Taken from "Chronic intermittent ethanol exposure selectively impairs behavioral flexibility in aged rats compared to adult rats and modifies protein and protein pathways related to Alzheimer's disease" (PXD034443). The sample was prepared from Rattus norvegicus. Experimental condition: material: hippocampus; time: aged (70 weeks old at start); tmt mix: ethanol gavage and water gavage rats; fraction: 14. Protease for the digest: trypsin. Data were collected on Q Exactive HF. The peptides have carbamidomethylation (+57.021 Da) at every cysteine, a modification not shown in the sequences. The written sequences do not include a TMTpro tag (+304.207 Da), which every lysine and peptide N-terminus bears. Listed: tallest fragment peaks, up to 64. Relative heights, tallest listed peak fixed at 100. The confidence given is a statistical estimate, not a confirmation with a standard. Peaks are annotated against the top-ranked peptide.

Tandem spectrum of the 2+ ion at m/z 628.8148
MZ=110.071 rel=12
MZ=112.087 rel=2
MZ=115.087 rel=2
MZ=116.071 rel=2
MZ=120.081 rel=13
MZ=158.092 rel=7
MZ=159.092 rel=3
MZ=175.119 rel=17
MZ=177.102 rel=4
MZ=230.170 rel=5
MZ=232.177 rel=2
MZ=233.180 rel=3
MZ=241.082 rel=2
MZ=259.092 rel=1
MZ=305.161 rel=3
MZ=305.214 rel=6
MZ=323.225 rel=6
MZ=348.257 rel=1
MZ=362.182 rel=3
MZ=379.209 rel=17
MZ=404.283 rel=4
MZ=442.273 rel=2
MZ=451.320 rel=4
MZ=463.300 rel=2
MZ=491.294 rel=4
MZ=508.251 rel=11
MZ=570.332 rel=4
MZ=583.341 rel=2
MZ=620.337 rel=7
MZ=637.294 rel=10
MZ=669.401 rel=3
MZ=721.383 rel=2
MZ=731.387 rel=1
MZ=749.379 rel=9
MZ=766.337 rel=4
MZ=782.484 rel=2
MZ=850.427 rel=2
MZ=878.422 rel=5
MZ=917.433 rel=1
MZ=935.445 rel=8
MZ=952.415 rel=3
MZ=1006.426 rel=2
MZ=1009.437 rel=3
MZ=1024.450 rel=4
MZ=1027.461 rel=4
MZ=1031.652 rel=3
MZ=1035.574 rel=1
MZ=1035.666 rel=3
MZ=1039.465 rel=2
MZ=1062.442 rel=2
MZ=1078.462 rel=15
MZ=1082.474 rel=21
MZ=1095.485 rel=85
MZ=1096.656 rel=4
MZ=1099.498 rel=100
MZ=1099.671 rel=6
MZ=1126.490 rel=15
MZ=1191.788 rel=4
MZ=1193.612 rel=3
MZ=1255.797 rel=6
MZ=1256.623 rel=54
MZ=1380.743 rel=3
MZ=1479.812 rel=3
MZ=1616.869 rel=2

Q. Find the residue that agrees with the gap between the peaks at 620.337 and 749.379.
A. The observed gap, 129.042, agrees with the residue mass of glutamate (E), 129.043.

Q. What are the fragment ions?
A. y1 at 175.119 | y3 at 379.209 | y4 at 508.251 | y5 at 637.294 | y6 at 766.337 | b1 at 491.294 | b2 at 620.337 | b3 at 749.379 | b4 at 878.422 | b5 at 935.445 | y1-NH3 at 158.092 | y2-NH3 at 305.161 | y3-NH3 at 362.182 | b5-H2O at 917.433 | a1 at 463.300 | a3 at 721.383 | a4 at 850.427 | precursor at 1256.623 | imm(R-NH3) at 112.087 | imm(F) at 120.081 | imm(W) at 159.092 | tag ion at 305.214

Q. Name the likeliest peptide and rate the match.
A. WEEEGFR, 0.99